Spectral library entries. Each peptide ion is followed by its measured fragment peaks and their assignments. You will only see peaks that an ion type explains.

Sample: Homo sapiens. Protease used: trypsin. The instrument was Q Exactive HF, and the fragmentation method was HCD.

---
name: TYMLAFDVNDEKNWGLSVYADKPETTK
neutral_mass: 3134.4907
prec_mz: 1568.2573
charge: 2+
mz: [129.102, 136.075, 227.103, 237.122, 245.130, 265.117, 316.167, 328.149, 349.206, 396.157, 447.220, 509.241, 552.282, 557.291, 562.267, 575.300, 580.277, 685.383, 703.394, 709.335, 727.342, 818.422, 842.371, 889.458, 941.442, 1052.520, 1147.567, 1151.589, 1170.503, 1238.620, 1314.127, 1351.693, 1370.659, 1408.724, 1524.671, 1541.694, 1559.235, 1559.730, 1594.805, 1708.841, 1727.765, 1836.932, 1965.988, 2433.085]
intensity: [8, 4, 6, 18, 5, 38, 5, 6, 12, 34, 7, 11, 4, 12, 13, 100, 14, 10, 63, 6, 6, 16, 10, 21, 7, 28, 8, 9, 5, 20, 6, 6, 4, 24, 4, 9, 10, 25, 15, 15, 8, 8, 9, 7]
annotation: ["y1-H2O", "imm Y", "internal PE", "a2", "internal ML", "b2", "internal MLA", "internal PET", "y3", "b3", "internal LAFD", "b4", "a5", "y5-H2O", "b5-H2O", "y5", "b5", "y6-H2O", "y6", "b6-H2O", "b6", "y7", "b7", "y8", "b8", "y9", "y20++", "y10", "b10", "y11", "y23++", "y12", "y24++", "y13", "b13-NH3", "b13", "precursor-H2O++", "precursor-NH3++", "y14", "y15", "b14", "y16", "y17", "b21"]
Est. probability: 99%